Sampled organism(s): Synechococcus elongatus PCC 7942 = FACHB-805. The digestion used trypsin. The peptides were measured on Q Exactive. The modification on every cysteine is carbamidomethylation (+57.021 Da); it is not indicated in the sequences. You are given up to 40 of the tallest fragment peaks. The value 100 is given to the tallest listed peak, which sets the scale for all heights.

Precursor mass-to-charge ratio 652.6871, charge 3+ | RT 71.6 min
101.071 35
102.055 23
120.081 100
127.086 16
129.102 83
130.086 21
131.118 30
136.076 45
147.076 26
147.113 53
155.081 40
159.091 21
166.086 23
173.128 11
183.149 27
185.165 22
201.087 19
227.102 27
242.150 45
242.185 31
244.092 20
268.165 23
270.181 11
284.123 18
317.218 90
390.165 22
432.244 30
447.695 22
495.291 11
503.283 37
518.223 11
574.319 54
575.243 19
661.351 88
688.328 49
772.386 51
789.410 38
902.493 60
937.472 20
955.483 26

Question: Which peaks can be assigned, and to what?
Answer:
317.218,y3+
661.351,y7+
129.102,y1-H2O+
902.493,y9+
574.319,y6+
147.113,y1+
772.386,y8-NH3+
688.328,b7+
136.076,Y immonium
242.150,internal LQ
155.081,internal GP
789.410,y8+
503.283,y5+
101.071,Q immonium
242.185,y2-H2O+
432.244,y4+
227.102,internal PE
955.483,b10+
268.165,b3+
102.055,E immonium
390.165,internal PEY
130.086,y1-NH3+
937.472,b10-H2O+
244.092,internal ADG
284.123,internal GPE
127.086,internal GP-CO
518.223,internal PEYAG
270.181,internal LGV

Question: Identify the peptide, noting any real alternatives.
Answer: IGPEYAGPLGVLQSAADGLK, probability 99%

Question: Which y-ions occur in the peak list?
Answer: y1, y3, y4, y5, y6, y7, y8 and y9.

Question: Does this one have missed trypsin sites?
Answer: It has none.

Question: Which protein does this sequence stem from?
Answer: NAD(P)H-quinone oxidoreductase subunit 1 (ndhA, Q31NJ6), residues 63 to 82.